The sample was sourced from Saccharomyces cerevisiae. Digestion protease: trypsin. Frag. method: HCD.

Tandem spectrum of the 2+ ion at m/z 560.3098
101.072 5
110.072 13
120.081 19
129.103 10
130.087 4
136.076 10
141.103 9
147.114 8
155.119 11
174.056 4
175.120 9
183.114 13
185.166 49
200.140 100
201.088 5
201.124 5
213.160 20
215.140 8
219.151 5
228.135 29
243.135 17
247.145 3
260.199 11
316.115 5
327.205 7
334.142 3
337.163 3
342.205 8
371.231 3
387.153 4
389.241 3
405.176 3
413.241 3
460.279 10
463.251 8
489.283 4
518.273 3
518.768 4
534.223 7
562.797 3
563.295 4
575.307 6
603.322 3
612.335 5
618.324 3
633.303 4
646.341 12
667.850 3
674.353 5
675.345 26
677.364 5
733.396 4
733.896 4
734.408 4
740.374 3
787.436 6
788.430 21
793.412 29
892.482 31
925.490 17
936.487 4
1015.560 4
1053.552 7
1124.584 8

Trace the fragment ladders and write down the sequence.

With m/z 560.3098 and charge 2+, the precursor has a neutral mass of 1118.605 Da.

In the y series, reading runs from the C-terminus and begins at water plus a proton (19.018):
y1 147.114: +128.096 = K
y2 260.199: +113.085 = L/I
y3 389.241: +129.042 = E
y4 460.279: +71.038 = A
y5 575.307: +115.028 = D
y6 646.341: +71.034 = A
y7 793.412: +147.071 = F
y8 892.482: +99.070 = V
Going from the last y ion to the whole peptide (MH+): 227.13 = maybe A + R, or L/I + N, or Q + V; order not shown

The b series goes from the N-terminus, and its starting value is a proton (1.007):
b2 228.135: +227.128 = maybe A + R, or L/I + N, or Q + V; order not shown
b3 327.205: +99.070 = V

Sequence with mass gaps: [gap 227.128]VFADAELK. Leu and Ile weigh the same, so both are written L.

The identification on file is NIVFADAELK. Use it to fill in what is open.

Gap 227.128 -> NI (227.127)
Whole peptide: calculated 1118.597 Da, measured 1118.605.

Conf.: confident
Annotated peaks:
imm F	120.081
y1-H2O	129.103
y1-NH3	130.087
y1	147.114
internal-IV-CO	185.166
a2	200.140
internal-AE	201.088
internal-IV	213.160
internal-EL-CO	215.140
internal-VF-CO	219.151
b2	228.135
internal-EL	243.135
internal-VF	247.145
y2	260.199
internal-DAE	316.115
b3	327.205
internal-FAD	334.142
y3-H2O	371.231
internal-ADAE	387.153
y3	389.241
internal-FADA	405.176
y4	460.279
y5	575.307
y6	646.341
y7	793.412
y8	892.482